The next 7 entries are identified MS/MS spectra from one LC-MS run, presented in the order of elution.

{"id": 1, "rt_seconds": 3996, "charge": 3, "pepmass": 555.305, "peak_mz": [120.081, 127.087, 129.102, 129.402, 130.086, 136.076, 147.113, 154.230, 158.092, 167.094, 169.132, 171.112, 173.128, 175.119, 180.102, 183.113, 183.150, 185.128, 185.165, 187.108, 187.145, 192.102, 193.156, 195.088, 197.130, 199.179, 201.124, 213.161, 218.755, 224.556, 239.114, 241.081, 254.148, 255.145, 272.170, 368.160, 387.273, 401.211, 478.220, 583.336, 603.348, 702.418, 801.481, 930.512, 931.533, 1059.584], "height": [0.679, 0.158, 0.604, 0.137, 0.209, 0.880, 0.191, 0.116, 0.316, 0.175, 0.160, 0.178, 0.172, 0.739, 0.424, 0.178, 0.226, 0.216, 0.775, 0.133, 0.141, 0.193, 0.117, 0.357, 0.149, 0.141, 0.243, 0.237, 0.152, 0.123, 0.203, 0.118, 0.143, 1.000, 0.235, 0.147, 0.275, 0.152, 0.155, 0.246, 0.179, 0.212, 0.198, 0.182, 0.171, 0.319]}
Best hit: VLGPTHEEVVTDIVR
Estimated confidence: 0.99
Fragment ions: y1+ (175.119); y3+ (387.273); y5+ (603.348); y6+ (702.418); y7+ (801.481); y9+ (1059.584); b2+ (213.161); y1-NH3+ (158.092); a2+ (185.165); internal-THE (368.160)

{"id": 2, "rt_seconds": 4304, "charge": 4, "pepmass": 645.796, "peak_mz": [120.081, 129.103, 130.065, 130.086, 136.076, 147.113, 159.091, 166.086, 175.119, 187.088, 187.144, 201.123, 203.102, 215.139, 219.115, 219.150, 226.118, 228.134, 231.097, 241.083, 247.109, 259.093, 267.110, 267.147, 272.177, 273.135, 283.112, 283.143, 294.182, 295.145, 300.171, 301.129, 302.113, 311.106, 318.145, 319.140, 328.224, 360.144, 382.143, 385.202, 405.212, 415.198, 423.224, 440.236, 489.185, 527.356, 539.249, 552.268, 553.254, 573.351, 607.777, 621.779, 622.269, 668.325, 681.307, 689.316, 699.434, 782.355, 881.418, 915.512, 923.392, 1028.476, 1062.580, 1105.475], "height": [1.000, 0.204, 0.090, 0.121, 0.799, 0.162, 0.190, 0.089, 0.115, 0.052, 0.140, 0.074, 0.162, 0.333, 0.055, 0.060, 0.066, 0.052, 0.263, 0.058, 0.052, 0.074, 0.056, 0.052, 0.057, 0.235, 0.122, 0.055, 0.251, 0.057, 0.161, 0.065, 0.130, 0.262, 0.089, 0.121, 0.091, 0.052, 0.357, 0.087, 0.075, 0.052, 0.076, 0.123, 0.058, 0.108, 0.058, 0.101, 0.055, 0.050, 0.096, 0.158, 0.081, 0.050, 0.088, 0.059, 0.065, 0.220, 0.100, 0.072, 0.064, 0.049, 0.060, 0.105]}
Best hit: PMRPGENHGEHYFFVTEEEFK
Estimated confidence: 0.99
Fragment ions: y1+ (147.113); y2+ (294.182); y3+ (423.224); y4+ (552.268); y5+ (681.307); y7+ (881.418); y8+ (1028.476); b3+ (385.202); b6+ (668.325); b7+ (782.355); b10+ (1105.475); b10++ (553.254); b11++ (621.779); y1-H2O+ (129.103); y1-NH3+ (130.086); y3-H2O+ (405.212); internal-VT (201.123); internal-TE-CO (203.102); internal-TE (231.097); internal-EE-H2O (241.083); internal-EE (259.093); internal-EH (267.110); internal-FF-CO (267.147); internal-HY-CO (273.135); internal-FF (295.145); internal-HY (301.129); internal-TEEE (489.185); immonium F (120.081); immonium Y (136.076)

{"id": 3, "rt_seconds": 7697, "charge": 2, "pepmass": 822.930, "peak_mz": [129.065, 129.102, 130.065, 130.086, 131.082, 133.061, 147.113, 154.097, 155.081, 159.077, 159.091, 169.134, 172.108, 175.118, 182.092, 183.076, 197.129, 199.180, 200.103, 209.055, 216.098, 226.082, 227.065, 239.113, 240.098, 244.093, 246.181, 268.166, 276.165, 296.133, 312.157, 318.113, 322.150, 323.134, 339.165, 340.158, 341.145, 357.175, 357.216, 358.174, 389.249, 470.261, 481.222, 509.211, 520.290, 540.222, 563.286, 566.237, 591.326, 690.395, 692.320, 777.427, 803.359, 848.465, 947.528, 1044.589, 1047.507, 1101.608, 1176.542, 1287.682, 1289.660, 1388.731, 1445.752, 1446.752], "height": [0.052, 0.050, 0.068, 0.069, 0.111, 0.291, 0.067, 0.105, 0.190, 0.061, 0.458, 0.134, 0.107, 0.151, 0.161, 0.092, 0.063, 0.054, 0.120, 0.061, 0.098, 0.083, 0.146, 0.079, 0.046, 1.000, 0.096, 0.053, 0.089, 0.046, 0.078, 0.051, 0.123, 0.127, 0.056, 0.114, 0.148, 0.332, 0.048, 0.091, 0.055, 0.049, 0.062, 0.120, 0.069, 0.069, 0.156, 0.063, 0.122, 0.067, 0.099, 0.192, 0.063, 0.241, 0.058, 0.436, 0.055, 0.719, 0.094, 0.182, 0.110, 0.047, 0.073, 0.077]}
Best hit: QAGTWGPVASVAMITR
Estimated confidence: 0.99
Fragment ions: y1+ (175.118); y2+ (276.165); y3+ (389.249); y4+ (520.290); y5+ (591.326); y6+ (690.395); y7+ (777.427); y8+ (848.465); y9+ (947.528); y10+ (1044.589); y11+ (1101.608); y12+ (1287.682); y13+ (1388.731); y14+ (1445.752); b2+ (200.103); b4+ (358.174); b2-H2O+ (182.092); b2-NH3+ (183.076); b3-H2O+ (239.113); b3-NH3+ (240.098); b4-H2O+ (340.158); b4-NH3+ (341.145); a2+ (172.108); internal-AG (129.065); internal-GT-CO (131.082); internal-GP (155.081); internal-GT (159.077); internal-PV-CO (169.134); internal-PV (197.129); internal-PVA (268.166); immonium W (159.091); y14+ isotope (1446.752)

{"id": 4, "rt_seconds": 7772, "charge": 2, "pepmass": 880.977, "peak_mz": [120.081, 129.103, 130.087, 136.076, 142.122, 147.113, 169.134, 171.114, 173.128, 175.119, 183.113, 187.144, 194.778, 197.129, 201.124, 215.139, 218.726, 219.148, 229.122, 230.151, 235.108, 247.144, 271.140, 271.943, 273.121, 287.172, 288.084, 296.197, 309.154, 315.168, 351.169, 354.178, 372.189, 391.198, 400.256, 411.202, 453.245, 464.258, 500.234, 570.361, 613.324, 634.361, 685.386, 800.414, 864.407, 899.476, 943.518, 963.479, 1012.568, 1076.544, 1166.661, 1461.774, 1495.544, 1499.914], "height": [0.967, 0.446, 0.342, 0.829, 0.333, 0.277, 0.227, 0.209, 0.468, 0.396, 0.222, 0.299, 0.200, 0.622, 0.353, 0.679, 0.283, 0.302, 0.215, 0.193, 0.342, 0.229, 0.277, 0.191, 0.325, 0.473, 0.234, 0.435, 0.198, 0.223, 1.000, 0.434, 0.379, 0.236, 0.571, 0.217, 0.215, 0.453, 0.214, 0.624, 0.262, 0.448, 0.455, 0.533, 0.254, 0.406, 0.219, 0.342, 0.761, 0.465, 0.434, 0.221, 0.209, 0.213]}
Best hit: LTVGNTVLVDDGLIGM[+15.9949]K
Estimated confidence: 0.99
Fragment ions: y1+ (147.113); y3+ (351.169); y4+ (464.258); y6+ (634.361); y8+ (864.407); y9+ (963.479); b2+ (215.139); b7+ (685.386); b10+ (1012.568); y1-H2O+ (129.103); y1-NH3+ (130.087); y2-CH4SO+ (230.151); y3-CH4SO+ (287.172); y4-CH4SO+ (400.256); y6-CH4SO+ (570.361); y8-CH4SO+ (800.414); b2-H2O+ (197.129); b3-H2O+ (296.197); a2+ (187.144); internal-VGN (271.140); internal-GNT (273.121); internal-DDG (288.084); internal-NTV (315.168); internal-TVGN (372.189)

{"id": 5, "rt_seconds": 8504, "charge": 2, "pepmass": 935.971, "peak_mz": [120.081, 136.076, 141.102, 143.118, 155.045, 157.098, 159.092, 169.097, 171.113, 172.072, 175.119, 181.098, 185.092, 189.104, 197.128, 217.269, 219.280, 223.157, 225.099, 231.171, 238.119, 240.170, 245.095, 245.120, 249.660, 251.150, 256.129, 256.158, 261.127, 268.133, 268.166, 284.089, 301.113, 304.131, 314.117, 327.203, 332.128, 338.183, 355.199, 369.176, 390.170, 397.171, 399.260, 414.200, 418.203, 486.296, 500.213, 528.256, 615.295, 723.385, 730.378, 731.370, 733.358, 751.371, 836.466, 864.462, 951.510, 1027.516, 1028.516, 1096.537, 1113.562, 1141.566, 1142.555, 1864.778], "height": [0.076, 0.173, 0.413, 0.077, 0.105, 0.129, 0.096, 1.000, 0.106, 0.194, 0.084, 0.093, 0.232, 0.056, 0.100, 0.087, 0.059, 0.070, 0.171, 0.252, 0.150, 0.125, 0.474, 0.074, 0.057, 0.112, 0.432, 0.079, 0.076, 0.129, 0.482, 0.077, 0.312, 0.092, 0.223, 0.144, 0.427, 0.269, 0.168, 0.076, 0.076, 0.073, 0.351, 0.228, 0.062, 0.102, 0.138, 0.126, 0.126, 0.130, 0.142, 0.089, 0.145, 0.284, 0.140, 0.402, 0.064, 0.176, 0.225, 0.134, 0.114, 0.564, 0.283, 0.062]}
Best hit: GNELISHLYNPM[+15.9949]SPAVL
Estimated confidence: 0.98
Fragment ions: y2+ (231.171); y4+ (399.260); y5+ (486.296); y7+ (730.378); b2+ (172.072); b3+ (301.113); b4+ (414.200); b7+ (751.371); b8+ (864.462); b9+ (1027.516); b10+ (1141.566); b2-NH3+ (155.045); b3-NH3+ (284.089); b4-NH3+ (397.171); b7-H2O+ (733.358); a8+ (836.466); a10+ (1113.562); internal-SPA-H2O (238.119); internal-SPA (256.129); internal-PAV (268.166); internal-PM[+15.9949]S-H2O (314.117); internal-PM[+15.9949]S (332.128); internal-ISH (338.183); internal-SPAV (355.199); internal-HLYN (528.256); immonium Y (136.076); b9+ isotope (1028.516)

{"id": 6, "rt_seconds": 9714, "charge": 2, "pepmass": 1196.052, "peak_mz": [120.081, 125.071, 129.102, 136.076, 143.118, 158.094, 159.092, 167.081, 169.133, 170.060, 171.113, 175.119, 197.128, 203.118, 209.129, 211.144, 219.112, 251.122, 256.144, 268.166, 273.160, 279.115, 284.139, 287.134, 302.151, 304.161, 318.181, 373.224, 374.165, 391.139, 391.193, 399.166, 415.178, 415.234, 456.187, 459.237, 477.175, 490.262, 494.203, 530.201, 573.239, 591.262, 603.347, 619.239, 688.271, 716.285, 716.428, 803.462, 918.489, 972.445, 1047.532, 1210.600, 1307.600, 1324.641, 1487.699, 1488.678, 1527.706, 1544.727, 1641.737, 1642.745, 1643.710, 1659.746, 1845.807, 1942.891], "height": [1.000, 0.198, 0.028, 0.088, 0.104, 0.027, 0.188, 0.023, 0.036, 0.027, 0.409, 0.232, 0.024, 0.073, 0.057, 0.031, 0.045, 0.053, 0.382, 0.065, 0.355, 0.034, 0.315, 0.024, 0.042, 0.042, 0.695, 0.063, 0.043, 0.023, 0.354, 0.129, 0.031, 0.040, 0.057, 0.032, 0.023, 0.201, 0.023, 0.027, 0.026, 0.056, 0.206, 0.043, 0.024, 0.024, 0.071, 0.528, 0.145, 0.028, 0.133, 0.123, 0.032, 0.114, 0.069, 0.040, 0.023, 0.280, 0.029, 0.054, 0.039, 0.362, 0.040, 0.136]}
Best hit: VAFMPWN[+0.9840]GYNYEDSILVSER
Estimated confidence: 0.99
Fragment ions: y1+ (175.119); y2+ (304.161); y3+ (391.193); y4+ (490.262); y5+ (603.347); y6+ (716.428); y7+ (803.462); y8+ (918.489); y9+ (1047.532); y10+ (1210.600); y11+ (1324.641); y12+ (1487.699); y13+ (1544.727); y14+ (1659.746); y16+ (1942.891); b2+ (171.113); b3+ (318.181); y1-NH3+ (158.094); y2-NH3+ (287.134); y3-NH3+ (374.165); y11-NH3+ (1307.600); y13-NH3+ (1527.706); y14-H2O+ (1641.737); a2+ (143.118); internal-AF (219.112); internal-FM-CO (251.122); internal-PW-CO (256.144); internal-FM (279.115); internal-PW (284.139); internal-PWN[+0.9840] (399.166); internal-MPW (415.178); internal-PWN[+0.9840]G (456.187); immonium F (120.081); immonium Y (136.076); immonium W (159.092); y14-H2O+ isotope (1642.745)

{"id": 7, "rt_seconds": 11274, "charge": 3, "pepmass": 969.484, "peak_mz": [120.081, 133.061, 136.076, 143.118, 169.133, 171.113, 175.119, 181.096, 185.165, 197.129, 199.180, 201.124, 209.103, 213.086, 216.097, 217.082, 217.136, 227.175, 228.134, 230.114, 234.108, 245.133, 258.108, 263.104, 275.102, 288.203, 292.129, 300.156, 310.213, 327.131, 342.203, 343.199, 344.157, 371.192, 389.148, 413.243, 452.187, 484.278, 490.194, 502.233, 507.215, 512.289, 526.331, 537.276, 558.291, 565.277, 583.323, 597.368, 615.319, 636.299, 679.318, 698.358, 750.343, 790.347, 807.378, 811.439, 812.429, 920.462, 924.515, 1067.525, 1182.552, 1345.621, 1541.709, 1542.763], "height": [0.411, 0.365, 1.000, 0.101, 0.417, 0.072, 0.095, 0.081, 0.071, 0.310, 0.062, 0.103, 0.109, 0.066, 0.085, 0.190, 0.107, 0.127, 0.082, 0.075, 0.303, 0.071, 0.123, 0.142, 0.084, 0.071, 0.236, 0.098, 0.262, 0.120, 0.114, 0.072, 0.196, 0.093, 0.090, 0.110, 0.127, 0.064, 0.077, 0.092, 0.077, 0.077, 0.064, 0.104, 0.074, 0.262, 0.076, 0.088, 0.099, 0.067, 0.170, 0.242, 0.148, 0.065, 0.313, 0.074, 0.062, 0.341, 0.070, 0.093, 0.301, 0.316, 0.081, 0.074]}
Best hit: HAENINAGLFDYPVLMAADILLYQTN
Estimated confidence: 0.99
Fragment ions: y1+ (133.061); y2+ (234.108); b2+ (209.103); b4+ (452.187); b5+ (565.277); b6+ (679.318); b7+ (750.343); b8+ (807.378); b9+ (920.462); b10+ (1067.525); b11+ (1182.552); b12+ (1345.621); b14+ (1541.709); y2-H2O+ (216.097); y2-NH3+ (217.082); y3-H2O+ (344.157); y4-H2O+ (507.215); b8-NH3+ (790.347); a5+ (537.276); internal-GL-CO (143.118); internal-PV-CO (169.133); internal-GL (171.113); internal-PV (197.129); internal-IL-CO (199.180); internal-LM-CO (217.136); internal-IL (227.175); internal-NI (228.134); internal-QT (230.114); internal-LM (245.133); internal-AAD (258.108); internal-FD (263.104); internal-YQ (292.129); internal-ADI (300.156); internal-PVL (310.213); internal-DIL (342.203); internal-AADI (371.192); internal-MAAD (389.148); internal-PVLMA (512.289); internal-PVLMAA (583.323); immonium F (120.081); immonium Y (136.076)

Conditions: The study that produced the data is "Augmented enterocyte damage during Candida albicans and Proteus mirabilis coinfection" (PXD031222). Species in the dataset: Candida albicans and Proteus mirabilis HI4320. Experimental condition: strain: HI4320; medium: KBM cell culture medium; treatment: none (unconditioned medium); time: 5 h. The proteins were cleaved with trypsin. Instrument = Q Exactive HF.